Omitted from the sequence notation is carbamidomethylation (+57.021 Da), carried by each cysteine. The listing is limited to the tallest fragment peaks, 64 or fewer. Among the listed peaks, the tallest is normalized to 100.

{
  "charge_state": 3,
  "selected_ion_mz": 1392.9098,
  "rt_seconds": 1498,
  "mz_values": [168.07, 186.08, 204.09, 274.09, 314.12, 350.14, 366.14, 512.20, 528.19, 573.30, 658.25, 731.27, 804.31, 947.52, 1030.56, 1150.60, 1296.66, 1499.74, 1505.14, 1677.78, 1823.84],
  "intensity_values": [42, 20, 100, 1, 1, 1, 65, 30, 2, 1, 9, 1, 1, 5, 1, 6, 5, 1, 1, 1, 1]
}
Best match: not identified
Neutral mass: 4175.708 Da

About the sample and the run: Digestion of the proteins employed trypsin. The data were collected using HCD fragmentation.